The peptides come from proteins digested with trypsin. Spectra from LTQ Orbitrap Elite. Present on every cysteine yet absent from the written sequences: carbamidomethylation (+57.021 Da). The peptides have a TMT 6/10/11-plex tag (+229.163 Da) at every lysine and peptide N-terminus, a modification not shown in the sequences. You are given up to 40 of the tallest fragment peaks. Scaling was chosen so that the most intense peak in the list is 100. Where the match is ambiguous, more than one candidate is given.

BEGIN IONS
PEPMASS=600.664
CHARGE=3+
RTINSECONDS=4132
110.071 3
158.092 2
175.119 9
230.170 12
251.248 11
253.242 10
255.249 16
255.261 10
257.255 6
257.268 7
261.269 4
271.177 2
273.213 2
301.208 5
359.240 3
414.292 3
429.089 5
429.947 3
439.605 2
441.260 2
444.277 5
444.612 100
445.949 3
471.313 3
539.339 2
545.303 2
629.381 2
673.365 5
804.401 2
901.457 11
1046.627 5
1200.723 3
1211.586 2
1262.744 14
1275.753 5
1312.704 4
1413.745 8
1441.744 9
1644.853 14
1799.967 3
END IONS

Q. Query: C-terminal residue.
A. That is arginine (R).

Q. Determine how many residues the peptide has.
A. The peptide has 16 residues.

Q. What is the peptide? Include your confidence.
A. AIGTGNRPMGAGEALR
P(correct): 0.99

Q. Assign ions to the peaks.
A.
158.09  y_1-NH3+
175.12  y_1+
230.17  intact tag
271.18  y_2-NH3+
273.21  a_1+
301.21  b_1+
359.24  y_3+
414.29  b_2+
441.26  b_7-H2O++
471.31  b_3+
545.30  y_5+
629.38  b_5+
673.37  y_7+
804.40  y_8+
901.46  y_9+
1211.59  y_12-NH3+
1312.70  b_12+
1413.75  a_13+
1441.74  b_13+
1799.97  p+

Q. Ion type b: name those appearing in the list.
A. b1, b2, b3, b5, b12 and b13.

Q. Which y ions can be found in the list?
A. y1, y3, y5, y7, y8 and y9.

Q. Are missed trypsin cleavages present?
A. The peptide contains none.